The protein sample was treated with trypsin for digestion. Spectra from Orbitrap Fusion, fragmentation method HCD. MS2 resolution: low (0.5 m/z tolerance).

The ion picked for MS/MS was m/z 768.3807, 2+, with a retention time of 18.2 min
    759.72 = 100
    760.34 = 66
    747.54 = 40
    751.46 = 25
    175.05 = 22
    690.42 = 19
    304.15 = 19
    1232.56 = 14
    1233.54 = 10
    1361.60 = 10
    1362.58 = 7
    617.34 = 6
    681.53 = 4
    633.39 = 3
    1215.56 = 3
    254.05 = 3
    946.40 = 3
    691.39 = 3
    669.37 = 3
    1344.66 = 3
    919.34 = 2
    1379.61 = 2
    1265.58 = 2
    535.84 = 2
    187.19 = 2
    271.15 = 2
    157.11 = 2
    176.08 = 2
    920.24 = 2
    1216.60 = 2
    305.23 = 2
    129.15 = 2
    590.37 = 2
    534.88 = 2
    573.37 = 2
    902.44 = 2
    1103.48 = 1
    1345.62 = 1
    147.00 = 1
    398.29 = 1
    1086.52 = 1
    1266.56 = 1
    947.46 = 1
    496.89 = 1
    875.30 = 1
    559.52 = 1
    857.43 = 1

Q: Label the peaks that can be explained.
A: y1 (175.05), y2 (304.15), y5 (617.34), y8 (946.40), y10 (1265.58), b2 (271.15), b7 (919.34), b9 (1103.48), b10 (1232.56), b11 (1361.60), b11^2+ (681.53), y1-18 (157.11), b2-17 (254.05), b9-17 (1086.52), b10-17 (1215.56), b11-17 (1344.66), parent-18^2+ (759.72), parent-17^2+ (760.34), b7 13C (920.24), y8 13C (947.46), b10-17 13C (1216.60), b10 13C (1233.54), y10 13C (1266.56), b11-17 13C (1345.62), b11 13C (1362.58)

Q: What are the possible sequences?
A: NRYRAEELAEER
Est. probability: 99%